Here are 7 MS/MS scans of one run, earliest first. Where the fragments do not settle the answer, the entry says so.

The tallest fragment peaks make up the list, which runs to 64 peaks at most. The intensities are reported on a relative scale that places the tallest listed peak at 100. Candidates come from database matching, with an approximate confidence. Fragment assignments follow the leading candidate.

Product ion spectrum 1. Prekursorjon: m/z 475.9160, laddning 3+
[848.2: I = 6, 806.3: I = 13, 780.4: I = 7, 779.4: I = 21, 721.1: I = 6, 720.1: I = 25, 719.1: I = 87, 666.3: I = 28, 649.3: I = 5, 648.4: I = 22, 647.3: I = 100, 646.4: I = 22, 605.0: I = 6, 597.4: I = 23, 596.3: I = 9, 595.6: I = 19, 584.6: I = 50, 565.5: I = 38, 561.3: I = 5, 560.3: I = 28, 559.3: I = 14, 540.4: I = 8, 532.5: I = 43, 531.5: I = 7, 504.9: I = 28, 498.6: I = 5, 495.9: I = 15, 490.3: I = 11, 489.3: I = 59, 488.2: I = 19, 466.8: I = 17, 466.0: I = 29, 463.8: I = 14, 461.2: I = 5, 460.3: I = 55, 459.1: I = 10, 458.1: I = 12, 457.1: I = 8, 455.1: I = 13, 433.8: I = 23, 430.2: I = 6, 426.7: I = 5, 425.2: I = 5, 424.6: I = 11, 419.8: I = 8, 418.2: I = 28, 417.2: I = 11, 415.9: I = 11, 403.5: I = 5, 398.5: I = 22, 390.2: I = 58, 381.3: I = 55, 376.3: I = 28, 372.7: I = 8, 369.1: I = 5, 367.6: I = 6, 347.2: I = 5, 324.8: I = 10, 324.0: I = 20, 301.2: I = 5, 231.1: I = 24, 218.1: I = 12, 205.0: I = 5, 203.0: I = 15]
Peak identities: 218.1 is y2 | 347.2 is y3 | 418.2 is y4 | 489.3 is y5 | 560.3 is y6 | 647.3 is y7 | 666.3 is b6 | 779.4 is b7 | 390.2 is b7²⁺ | 433.8 is b8²⁺ | 504.9 is b10²⁺ | 540.4 is b11²⁺ | 597.4 is y12-H2O²⁺ | 460.3 is b9-H2O²⁺ | 495.9 is b10-H2O²⁺ | 490.3 is y5 isotope | 561.3 is y6 isotope | 648.4 is y7 isotope | 780.4 is b7 isotope
Sequence: TLHDQALSAAAQ[+0.9840]AK
Confidence: very high, 99%
Modified residues: deamidation on Q12; Monoisotopic mass: 1424.7260 Da; Error: +0.1 ppm; From protein: PspA protein (pspA, P9WHP5); Species: Mycobacterium tuberculosis

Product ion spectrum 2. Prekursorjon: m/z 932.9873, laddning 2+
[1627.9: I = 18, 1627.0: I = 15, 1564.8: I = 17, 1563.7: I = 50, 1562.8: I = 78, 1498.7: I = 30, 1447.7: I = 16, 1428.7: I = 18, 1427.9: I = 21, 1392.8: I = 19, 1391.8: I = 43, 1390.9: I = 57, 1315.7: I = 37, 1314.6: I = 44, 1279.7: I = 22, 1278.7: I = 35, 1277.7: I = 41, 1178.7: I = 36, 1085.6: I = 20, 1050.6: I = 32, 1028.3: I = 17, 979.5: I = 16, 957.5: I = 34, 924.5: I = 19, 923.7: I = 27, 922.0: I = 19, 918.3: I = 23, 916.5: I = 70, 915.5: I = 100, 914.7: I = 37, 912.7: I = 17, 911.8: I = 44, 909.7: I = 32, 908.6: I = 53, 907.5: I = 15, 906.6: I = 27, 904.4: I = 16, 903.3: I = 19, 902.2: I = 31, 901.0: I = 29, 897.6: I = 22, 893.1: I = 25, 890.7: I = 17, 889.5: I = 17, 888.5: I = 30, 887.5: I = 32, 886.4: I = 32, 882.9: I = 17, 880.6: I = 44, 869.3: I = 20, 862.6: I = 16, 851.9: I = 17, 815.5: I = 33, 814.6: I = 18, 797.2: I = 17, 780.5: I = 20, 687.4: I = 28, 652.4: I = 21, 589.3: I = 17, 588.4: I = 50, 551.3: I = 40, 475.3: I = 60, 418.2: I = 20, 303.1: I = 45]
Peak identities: 303.1 is y2 | 418.2 is y3 | 475.3 is y4 | 588.4 is y5 | 687.4 is y6 | 815.5 is y7 | 886.4 is y8 | 957.5 is y9 | 1085.6 is y10 | 1314.6 is y12 | 1427.9 is y13 | 1498.7 is y14 | 1627.0 is y15 | 551.3 is b5 | 652.4 is b6 | 780.5 is b7 | 908.6 is b8 | 979.5 is b9 | 1050.6 is b10 | 1178.7 is b11 | 1277.7 is b12 | 1390.9 is b13 | 1447.7 is b14 | 1562.8 is b15 | 589.3 is y5 isotope | 909.7 is b8 isotope | 1278.7 is b12 isotope | 1315.7 is y12 isotope | 1391.8 is b13 isotope | 1428.7 is y13 isotope | 1563.7 is b15 isotope | 1627.9 is y15 isotope
Sequence: THQALTQQAAQVIGN[+0.9840]QR
Confidence: very high, 98%
Modified residues: deamidation on N15; Monoisotopic mass: 1863.9551 Da; Error: +2.6 ppm; From protein: PspA protein (pspA, P9WHP5); Species: Mycobacterium tuberculosis

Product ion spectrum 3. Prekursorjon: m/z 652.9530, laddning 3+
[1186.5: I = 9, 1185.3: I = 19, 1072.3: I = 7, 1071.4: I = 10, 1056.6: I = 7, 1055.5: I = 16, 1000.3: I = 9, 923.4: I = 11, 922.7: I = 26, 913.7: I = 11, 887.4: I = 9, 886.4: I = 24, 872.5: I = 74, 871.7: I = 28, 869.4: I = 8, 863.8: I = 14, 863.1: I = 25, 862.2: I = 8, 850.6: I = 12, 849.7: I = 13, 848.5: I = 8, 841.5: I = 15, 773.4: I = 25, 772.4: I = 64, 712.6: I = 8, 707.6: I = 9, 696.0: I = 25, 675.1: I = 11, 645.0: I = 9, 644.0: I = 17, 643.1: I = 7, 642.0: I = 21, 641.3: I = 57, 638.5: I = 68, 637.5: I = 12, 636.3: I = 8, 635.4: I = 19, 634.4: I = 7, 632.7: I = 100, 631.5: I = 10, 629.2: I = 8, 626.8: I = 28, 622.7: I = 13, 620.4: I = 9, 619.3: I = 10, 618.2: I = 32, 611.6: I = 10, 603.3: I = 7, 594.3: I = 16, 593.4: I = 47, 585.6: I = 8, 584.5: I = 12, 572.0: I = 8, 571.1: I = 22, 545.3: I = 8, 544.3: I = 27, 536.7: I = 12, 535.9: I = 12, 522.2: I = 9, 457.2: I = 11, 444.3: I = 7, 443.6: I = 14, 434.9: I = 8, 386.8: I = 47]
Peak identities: 457.2 is y4 | 544.3 is y5 | 675.1 is y6 | 772.4 is y7 | 386.8 is y7²⁺ | 886.4 is y8 | 629.2 is y11²⁺ | 871.7 is y17²⁺ | 922.7 is y18²⁺ | 444.3 is b5 | 1000.3 is b10 | 1071.4 is b11 | 1185.3 is b12 | 593.4 is b12²⁺ | 642.0 is b13²⁺ | 632.7 is b13-H2O²⁺ | 773.4 is y7 isotope | 887.4 is y8 isotope | 1072.3 is b11 isotope
Sequence: ITGTATGVDMANPMSPVNK and an iron(III) ion in place of three protons (+52.911 Da), position not fixed by the fragments
Confidence: high, 90%
From protein: Lipoprotein LpqH (lpqH, P9WK61); Species: Mycobacterium tuberculosis

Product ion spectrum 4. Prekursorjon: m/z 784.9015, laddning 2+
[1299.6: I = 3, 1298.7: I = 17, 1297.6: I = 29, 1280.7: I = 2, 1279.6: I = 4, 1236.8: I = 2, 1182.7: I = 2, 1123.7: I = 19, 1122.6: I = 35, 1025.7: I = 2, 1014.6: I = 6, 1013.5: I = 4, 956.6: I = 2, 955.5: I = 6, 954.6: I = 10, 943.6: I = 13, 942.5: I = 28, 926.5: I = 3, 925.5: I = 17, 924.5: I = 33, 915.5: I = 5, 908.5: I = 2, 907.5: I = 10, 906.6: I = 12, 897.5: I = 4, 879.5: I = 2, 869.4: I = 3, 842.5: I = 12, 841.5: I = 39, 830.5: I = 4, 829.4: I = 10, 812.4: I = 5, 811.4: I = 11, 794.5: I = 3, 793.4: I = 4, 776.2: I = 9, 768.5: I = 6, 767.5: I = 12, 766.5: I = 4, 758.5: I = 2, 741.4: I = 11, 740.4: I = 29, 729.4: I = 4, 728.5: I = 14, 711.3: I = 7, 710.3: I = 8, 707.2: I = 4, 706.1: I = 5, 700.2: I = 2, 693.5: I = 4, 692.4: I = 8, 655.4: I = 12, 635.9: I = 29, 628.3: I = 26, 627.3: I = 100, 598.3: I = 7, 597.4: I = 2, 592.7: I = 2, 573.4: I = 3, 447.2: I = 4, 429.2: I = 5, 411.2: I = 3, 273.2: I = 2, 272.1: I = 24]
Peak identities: 272.1 is y2 | 627.3 is y5 | 740.4 is y6 | 841.5 is y7 | 954.6 is y8 | 1025.7 is y9 | 1122.6 is y10 | 1236.8 is y11 | 447.2 is b5 | 728.5 is b8 | 829.4 is b9 | 942.5 is b10 | 1182.7 is b12 | 1297.6 is b13 | 429.2 is b5-H2O | 597.4 is b7-H2O | 598.3 is b7-NH3 | 710.3 is b8-H2O | 811.4 is b9-H2O | 924.5 is b10-H2O | 1279.6 is b13-H2O | 776.2 is precursor-H2O²⁺ | 628.3 is y5 isotope | 729.4 is b8 isotope | 830.5 is b9 isotope | 842.5 is y7 isotope | 943.6 is b10 isotope | 955.5 is y8 isotope | 1123.7 is y10 isotope | 1298.7 is b13 isotope
Sequence: SASSNPALTLPE[+14.0157]DPR
Confidence: moderate, 80%
Runners-up: SASSNPALTLPED[+14.0157]PR [very low, 5%]
Positional isomers that this scan does not fully resolve.
From protein: Type 1 encapsulin shell protein (enc, I6WZG6); Species: Mycobacterium tuberculosis

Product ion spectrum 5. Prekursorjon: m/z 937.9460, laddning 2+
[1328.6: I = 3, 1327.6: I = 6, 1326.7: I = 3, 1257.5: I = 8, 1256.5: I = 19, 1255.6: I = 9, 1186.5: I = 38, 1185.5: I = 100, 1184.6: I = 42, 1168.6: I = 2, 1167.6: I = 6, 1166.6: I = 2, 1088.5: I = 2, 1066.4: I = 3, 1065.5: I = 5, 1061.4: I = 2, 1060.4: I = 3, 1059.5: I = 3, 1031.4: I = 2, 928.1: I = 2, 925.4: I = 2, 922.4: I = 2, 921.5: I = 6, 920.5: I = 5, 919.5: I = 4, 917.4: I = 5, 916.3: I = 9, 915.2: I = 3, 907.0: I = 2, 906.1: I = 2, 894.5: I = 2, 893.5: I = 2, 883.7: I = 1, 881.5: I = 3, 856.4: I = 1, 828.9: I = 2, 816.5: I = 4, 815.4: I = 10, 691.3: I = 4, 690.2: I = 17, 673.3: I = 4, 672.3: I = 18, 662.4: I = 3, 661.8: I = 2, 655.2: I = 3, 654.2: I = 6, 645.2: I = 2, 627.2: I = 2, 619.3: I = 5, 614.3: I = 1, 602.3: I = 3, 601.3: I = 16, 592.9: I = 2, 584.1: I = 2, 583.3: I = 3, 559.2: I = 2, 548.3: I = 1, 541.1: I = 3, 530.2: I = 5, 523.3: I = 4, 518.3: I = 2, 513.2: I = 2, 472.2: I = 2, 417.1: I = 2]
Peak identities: 815.4 is y7 | 916.3 is y8 | 1088.5 is y10 | 1185.5 is y11 | 1256.5 is y12 | 1327.6 is y13 | 828.9 is y16²⁺ | 619.3 is b6 | 690.2 is b7 | 1060.4 is b11 | 1167.6 is y11-H2O | 417.1 is b4-H2O | 530.2 is b5-H2O | 601.3 is b6-H2O | 672.3 is b7-H2O | 662.4 is a7 | 602.3 is b6-H2O isotope | 691.3 is b7 isotope | 816.5 is y7 isotope | 917.4 is y8 isotope | 1061.4 is b11 isotope | 1168.6 is y11-H2O isotope | 1186.5 is y11 isotope | 1257.5 is y12 isotope | 1328.6 is y13 isotope
Sequence: SMSELAAPGN[+0.9840]TPSLDEVR
Confidence: high, 95%
Modified residues: deamidation on N10; Monoisotopic mass: 1873.8728 Da; Error: +2.5 ppm; From protein: PspA protein (pspA, P9WHP5); Species: Mycobacterium tuberculosis

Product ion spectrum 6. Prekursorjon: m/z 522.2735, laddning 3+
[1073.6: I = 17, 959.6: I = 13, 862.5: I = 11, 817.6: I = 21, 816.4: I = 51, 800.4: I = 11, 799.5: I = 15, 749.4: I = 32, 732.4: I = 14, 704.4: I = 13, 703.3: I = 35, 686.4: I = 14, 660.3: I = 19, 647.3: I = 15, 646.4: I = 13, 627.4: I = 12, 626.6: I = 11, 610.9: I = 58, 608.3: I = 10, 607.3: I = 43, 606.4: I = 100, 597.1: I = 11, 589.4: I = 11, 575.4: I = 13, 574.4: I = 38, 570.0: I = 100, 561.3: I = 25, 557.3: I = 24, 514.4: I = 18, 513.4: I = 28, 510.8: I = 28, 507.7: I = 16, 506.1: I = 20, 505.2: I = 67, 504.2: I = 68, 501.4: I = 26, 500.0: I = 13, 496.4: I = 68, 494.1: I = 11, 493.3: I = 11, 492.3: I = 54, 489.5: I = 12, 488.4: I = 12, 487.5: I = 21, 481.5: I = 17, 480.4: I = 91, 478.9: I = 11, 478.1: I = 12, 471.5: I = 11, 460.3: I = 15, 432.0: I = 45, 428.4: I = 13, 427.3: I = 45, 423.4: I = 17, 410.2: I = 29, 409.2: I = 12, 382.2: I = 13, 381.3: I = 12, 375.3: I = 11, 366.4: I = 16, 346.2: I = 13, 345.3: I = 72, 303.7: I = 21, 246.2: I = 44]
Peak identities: 246.2 is y2 | 345.3 is y3 | 492.3 is y4 | 606.4 is y5 | 303.7 is y5²⁺ | 749.4 is y6 | 375.3 is y6²⁺ | 862.5 is y7 | 432.0 is y7²⁺ | 496.4 is y8²⁺ | 570.0 is y9²⁺ | 626.6 is y10²⁺ | 427.3 is b5 | 574.4 is b6 | 703.3 is b7 | 816.4 is b8 | 959.6 is b9 | 480.4 is b9²⁺ | 1073.6 is b10 | 610.9 is b11²⁺ | 660.3 is b12²⁺ | 732.4 is y6-NH3 | 410.2 is b5-NH3 | 557.3 is b6-NH3 | 471.5 is b9-H2O²⁺ | 409.2 is b5-H2O or b8²⁺ | 428.4 is b5 isotope | 493.3 is y4 isotope | 575.4 is b6 isotope | 607.3 is y5 isotope | 704.4 is b7 isotope | 817.6 is b8 isotope
Sequence: AGANLFELE[+14.0157]NFVAR
Confidence: high, 90%
Modified residues: methylation on E9; Monoisotopic mass: 1563.8045 Da; Error: -3.7 ppm; From protein: Bacterioferritin BfrB (bfrB, P9WNE5); Species: Mycobacterium tuberculosis

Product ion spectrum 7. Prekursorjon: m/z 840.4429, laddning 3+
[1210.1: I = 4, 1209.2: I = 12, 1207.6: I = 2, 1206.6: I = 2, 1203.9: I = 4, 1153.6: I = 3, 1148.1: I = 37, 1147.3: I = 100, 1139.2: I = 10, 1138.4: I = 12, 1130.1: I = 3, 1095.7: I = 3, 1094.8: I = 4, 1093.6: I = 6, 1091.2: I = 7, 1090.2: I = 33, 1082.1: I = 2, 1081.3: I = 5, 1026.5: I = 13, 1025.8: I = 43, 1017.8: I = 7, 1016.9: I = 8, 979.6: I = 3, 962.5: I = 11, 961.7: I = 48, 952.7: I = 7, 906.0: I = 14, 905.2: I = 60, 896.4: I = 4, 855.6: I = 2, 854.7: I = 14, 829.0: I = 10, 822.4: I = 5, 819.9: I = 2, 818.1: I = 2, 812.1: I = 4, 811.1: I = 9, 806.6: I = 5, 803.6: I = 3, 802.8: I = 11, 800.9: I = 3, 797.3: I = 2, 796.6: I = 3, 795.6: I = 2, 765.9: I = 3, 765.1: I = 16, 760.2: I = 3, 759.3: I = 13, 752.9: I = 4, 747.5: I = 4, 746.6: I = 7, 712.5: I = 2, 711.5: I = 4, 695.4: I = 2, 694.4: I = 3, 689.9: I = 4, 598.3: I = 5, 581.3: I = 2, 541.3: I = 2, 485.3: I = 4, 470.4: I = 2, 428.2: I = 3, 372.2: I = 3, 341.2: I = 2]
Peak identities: 428.2 is y3 | 541.3 is y4 | 979.6 is y7 | 1093.6 is y8 | 1206.6 is y9 | 689.9 is y11²⁺ | 746.6 is y12²⁺ | 811.1 is y13²⁺ | 854.7 is y14²⁺ | 905.2 is y15²⁺ | 961.7 is y16²⁺ | 1025.8 is y17²⁺ | 1090.2 is y18²⁺ | 1147.3 is y19²⁺ | 765.1 is y19³⁺ | 341.2 is b3 | 470.4 is b4 | 598.3 is b5 | 711.5 is b6 | 1138.4 is y19-H2O²⁺ | 759.3 is y19-H2O³⁺ | 581.3 is b5-NH3 | 694.4 is b6-NH3 | 802.8 is y20³⁺ or y13-NH3²⁺ | 712.5 is b6 isotope | 1207.6 is y9 isotope
Sequence: LLNEQLTSELTAINQYFLH[+57.0215]SK
Confidence: moderate, 70%
Runners-up: something else [very low, 30%]

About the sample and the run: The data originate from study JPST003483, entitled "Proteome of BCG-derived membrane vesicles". Sample: Mycobacterium tuberculosis variant bovis BCG. Conditions of this sample: strain: BCG; material: membrane vesicles; extract: SDS-PAGE in-gel tryptic digest. Proteolysis was carried out with trypsin. Which instrument? LTQ Orbitrap Velos Pro. Fragments were measured at unit resolution, so match them within 0.5 m/z.